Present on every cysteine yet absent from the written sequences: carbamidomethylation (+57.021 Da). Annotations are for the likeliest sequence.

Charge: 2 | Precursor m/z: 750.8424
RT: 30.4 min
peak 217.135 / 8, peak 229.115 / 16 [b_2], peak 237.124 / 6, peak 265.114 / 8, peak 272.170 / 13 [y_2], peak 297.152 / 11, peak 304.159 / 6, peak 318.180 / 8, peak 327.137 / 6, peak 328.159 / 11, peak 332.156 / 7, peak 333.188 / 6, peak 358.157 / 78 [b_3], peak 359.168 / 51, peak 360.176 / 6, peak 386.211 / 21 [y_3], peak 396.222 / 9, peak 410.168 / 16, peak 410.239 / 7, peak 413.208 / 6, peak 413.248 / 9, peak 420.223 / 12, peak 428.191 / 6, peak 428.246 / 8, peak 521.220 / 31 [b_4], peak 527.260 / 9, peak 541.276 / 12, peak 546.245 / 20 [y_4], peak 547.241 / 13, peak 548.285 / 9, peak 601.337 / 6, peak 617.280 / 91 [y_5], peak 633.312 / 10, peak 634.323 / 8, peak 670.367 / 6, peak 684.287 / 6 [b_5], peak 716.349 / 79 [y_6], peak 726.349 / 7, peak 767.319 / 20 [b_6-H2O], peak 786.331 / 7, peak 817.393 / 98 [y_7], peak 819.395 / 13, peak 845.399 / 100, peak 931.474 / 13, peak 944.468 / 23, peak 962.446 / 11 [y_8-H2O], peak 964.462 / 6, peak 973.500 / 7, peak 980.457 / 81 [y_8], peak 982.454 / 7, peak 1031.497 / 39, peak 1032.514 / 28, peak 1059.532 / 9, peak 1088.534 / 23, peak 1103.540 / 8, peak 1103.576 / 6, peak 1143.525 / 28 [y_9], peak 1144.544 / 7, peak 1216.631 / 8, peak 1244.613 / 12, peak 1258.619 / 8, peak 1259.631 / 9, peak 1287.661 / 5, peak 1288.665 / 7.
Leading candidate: (+27.99)-SLEYYTVACNPR
Estimated probability: 0.85
Elemental formula: C65H97N17O22S | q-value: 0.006 | Measured neutral mass: 1499.670 Da | Order not fixed by the main ion series: S1-L2, P11-R12

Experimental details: Species of origin: Mus musculus. Sample details: material: spleen macrophages; health: beta-thalassemia; genotype: Hbbth3/+ (heterozygous beta1/beta2 globin deletion). The proteins underwent trypsin digestion. Recorded on timsTOF Pro 2.